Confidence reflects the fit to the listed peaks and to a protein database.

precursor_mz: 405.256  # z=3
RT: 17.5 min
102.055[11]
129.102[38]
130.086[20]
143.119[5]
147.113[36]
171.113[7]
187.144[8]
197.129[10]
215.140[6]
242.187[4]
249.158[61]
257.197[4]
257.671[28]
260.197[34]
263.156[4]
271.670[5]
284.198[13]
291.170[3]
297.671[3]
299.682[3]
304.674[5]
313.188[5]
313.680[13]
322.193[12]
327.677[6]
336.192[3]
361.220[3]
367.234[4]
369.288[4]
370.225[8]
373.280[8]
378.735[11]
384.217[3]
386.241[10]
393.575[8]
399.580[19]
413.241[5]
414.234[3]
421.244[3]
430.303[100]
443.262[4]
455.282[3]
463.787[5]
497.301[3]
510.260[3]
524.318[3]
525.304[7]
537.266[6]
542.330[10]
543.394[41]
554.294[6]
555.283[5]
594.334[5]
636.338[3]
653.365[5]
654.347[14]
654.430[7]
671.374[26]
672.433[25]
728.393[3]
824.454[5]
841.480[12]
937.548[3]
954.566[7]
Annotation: 147.11 is y1 | 260.20 is y2 | 373.28 is y3 | 187.14 is y3(2+) | 430.30 is y4 | 672.43 is y6 | 257.20 is b2 | 129.10 is b2(2+) | 386.24 is b3 | 443.26 is b4 | 542.33 is b5 | 271.67 is b5(2+) | 671.37 is b6 | 336.19 is b6(2+) | 841.48 is b8 | 421.24 is b8(2+) | 954.57 is b9 | 130.09 is y1-17 | 242.19 is y2-18 | 524.32 is b5-18 | 525.30 is b5-17 | 263.16 is b5-17(2+) | 653.37 is b6-18 | 654.35 is b6-17 | 327.68 is b6-17(2+) | 384.22 is b7-17(2+) | 824.45 is b8-17 | 399.58 is precursor-17(3+) | 143.12 is IG-28 internal | 171.11 is IG internal | 284.20 is IGL internal | 413.24 is EIGL internal | 414.23 is KEGV internal | 102.06 is imm(E)
Match: KKEGVEIGLLK
Reliability: 0.99
Alternative assignments: none
PTMs: none; Matched intensity: 63%; Bonds covered: 9 of 10; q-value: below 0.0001; Taxon: Methanococcus maripaludis; Order not fixed by the main ion series: none

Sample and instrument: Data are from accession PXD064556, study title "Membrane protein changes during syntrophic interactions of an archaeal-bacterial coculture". Species listed for the study: Nitratidesulfovibrio vulgaris str. Hildenborough and Methanococcus maripaludis S2. Sample conditions: treatment: monoculture; material: whole cells; medium: CCMA medium, anaerobic, 37 °C; time: stationary phase. Digestion was done with trypsin. Instrument: Orbitrap Exploris 480; fragmentation: HCD.